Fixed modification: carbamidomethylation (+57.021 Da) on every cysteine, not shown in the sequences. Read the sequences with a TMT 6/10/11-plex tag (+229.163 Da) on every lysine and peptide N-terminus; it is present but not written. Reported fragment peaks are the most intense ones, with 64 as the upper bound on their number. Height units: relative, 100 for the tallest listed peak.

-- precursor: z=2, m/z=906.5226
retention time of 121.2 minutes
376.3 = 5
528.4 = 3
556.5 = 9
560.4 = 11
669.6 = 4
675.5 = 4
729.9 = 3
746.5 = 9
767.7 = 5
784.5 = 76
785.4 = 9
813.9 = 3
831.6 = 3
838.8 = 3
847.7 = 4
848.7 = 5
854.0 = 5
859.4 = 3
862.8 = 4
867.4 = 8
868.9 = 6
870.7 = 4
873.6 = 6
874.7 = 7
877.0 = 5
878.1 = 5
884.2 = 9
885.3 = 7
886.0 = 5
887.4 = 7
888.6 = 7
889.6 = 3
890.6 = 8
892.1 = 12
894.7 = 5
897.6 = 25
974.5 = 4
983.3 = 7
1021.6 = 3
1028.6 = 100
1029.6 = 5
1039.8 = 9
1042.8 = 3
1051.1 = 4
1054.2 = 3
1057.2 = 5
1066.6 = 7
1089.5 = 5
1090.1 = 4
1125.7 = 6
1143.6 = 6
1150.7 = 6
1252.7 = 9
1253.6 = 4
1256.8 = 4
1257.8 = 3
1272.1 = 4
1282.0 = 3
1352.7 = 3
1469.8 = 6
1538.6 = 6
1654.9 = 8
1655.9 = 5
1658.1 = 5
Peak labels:
- y1, 376.3
- y3, 560.4
- y4, 746.5
- y5, 874.7
- y7, 1028.6
- y8, 1143.6
- y9, 1256.8
- y11, 1469.8
- b3, 556.5
- b5, 784.5
- b8, 1066.6
- b9, 1252.7
- y8-H2O, 1125.7
- b5-NH3, 767.7
- a3, 528.4
- parent-H2O++, 897.6
- b5 iso1, 785.4
- y7 iso1, 1029.6
- b9 iso1, 1253.6
- y9 iso1, 1257.8
Best match: INVLDPGQWPSK
Est. probability: 0.99
PTMs: only the fixed ones; Formula: C78[13C]8H136N18[15N]2O22; Matched intensity: 58%; Bonds covered: 8 of 11; Protein match: NFX1-type zinc finger-containing protein 1 (ZNFX1, Q9P2E3); Organism: Homo sapiens

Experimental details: The biological source of the sample is Homo sapiens. Enzyme: trypsin. Fragmentation: CID; instrument: Orbitrap Fusion Lumos. Fragment tolerance: 0.5 m/z.